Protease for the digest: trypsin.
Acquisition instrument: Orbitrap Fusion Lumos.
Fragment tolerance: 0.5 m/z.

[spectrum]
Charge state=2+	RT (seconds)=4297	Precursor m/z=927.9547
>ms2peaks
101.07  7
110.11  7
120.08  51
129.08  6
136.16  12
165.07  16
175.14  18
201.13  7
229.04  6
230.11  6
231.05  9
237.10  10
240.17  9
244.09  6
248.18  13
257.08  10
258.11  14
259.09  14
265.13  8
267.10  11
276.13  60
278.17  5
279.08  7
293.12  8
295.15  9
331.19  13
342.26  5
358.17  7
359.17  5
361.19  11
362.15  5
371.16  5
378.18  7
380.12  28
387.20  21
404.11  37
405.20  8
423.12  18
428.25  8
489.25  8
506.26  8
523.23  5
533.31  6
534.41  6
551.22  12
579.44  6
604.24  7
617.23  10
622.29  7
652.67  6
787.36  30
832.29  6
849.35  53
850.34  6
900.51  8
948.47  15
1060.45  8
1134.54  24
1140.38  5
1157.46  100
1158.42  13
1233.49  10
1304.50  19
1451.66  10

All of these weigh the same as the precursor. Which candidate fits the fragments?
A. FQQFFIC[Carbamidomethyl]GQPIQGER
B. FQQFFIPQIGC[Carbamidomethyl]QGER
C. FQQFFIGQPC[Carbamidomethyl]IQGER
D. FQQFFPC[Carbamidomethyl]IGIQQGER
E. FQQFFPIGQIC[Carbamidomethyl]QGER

D = FQQFFPC[Carbamidomethyl]IGIQQGER. Compare the matched b and y ions: 12 for A, 12 for B, 12 for C, 15 for D and 12 for E.

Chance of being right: 99%
Peak annotations: 175.14: y(1) +R; 361.19: y(3) +GE; 489.25: y(4) +Q; 617.23: y(5) +Q; 787.36: y(7) +GI; 900.51: y(8) +I; 1060.45: y(9) +C[Carbamidomethyl]; 1157.46: y(10) +P; 579.44: y(10)++; 1304.50: y(11) +F; 1451.66: y(12) +F; 276.13: b(2) +FQ; 404.11: b(3) +Q; 551.22: b(4) +F; 258.11: b(2)-H2O; 387.20: b(3)-NH3; 533.31: b(4)-H2O; 248.18: a(2); 523.23: a(4); 405.20: b(3) isotope; 1158.42: y(10) isotope